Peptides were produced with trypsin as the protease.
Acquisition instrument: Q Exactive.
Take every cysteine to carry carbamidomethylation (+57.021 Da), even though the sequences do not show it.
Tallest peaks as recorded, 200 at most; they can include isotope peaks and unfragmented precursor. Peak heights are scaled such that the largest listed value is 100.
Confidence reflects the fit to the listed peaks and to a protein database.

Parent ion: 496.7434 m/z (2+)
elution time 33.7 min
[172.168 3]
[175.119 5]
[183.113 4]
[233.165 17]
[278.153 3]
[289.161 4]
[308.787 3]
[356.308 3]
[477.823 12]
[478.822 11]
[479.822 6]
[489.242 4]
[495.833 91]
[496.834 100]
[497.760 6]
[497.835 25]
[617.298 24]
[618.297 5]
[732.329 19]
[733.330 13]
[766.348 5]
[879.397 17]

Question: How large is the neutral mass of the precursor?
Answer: M = (m/z − 1.00728) × 2 = 991.472 Da.

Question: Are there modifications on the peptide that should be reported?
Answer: None.

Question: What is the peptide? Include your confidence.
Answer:
- IFDQAENR 99%

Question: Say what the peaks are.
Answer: 175.12 y1, 233.17 a2, 289.16 y2, 489.24 y4, 617.30 y5, 618.30 y5 isotope, 732.33 y6, 733.33 y6 isotope, 879.40 y7

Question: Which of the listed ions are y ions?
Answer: y1, y2, y4, y5, y6 and y7.

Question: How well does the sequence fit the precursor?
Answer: The m/z should be 496.7434 in theory, so the error is -0.1 ppm.

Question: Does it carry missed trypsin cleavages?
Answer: It has none.

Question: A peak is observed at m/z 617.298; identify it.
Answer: The ion at m/z 617.298 is y5, corresponding to the last 5 residues (QAENR), charge 1+.